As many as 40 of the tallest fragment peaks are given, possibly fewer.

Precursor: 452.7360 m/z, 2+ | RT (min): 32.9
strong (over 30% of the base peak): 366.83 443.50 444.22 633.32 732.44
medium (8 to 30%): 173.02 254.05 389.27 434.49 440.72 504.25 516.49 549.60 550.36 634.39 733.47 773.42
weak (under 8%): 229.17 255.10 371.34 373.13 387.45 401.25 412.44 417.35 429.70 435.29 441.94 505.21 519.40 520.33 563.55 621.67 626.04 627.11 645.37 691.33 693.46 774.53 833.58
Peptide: ATVEDEKL
Confidence in the match: 0.99
Molecular formula: C38H65N9O16; Calculated mass: 903.4549 Da; Error: +2.8 ppm; From protein: Heat shock cognate 71 kDa protein (HSPA8, P11142); Location: 551-558; Precursor neutral mass: 903.457 Da; Peptide ends: one end was not made by the enzyme; Stretches of unproven order: none
Matched peaks:
  173.02 b2
  254.05 b3-H2O
  366.83 y6^2
  371.34 y3-H2O
  389.27 y3
  401.25 b4
  417.35 y7^2
  443.50 precursor-H2O^2
  504.25 y4
  505.21 y4 M+1
  633.32 y5
  634.39 y5 M+1
  645.37 b6
  732.44 y6
  733.47 y6 M+1
  773.42 b7
  774.53 b7 M+1
  833.58 y7

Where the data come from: Organism: Homo sapiens. For digestion, trypsin was used. Instrument: LTQ Orbitrap Velos; fragmentation: CID. Fragments were measured at unit resolution, so match them within 0.5 m/z.